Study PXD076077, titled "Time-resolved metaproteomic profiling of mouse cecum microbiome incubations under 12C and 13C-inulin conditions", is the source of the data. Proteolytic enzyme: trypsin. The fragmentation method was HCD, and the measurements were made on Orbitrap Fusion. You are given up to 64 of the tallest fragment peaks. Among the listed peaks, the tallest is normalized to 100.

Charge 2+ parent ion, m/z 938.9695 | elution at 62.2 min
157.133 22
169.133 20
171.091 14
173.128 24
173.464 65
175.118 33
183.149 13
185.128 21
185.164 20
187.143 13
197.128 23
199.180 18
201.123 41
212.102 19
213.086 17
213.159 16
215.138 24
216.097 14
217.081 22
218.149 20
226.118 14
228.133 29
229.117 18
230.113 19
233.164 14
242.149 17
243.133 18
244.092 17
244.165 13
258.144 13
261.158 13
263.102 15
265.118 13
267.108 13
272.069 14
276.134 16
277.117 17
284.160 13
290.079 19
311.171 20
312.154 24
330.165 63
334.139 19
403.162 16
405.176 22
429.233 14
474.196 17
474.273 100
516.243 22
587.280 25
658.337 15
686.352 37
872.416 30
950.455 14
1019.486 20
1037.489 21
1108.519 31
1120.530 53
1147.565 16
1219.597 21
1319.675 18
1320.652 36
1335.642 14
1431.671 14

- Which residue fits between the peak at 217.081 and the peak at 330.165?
  The gap amounts to 113.084; the matching residue is leucine or isoleucine (L/I) at residue mass 113.084.

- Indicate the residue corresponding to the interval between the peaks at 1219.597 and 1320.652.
  With a residue mass of 101.048, threonine (T) matches the gap of 101.055.

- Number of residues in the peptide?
  Its length is 17 residues.

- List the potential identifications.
  TDIVQTVTFGEPDPMVK (very strong)

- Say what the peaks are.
  217.081 b(2); 312.154 b(3)-18; 330.165 b(3); 334.139 int(FGE); 429.233 b(4); 474.273 y(4); 658.337 b(6); 686.352 y(6); 872.416 y(8); 1019.486 y(9); 1120.530 y(10); 1219.597 y(11); 1320.652 y(12); 1431.671 y(13)-17

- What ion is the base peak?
  For m/z 474.273, the assignment is y(4): the last 4 residues (PMVK), charge 1+.

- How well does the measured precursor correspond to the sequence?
  The m/z should be 938.9717 in theory, so the error is -2.3 ppm.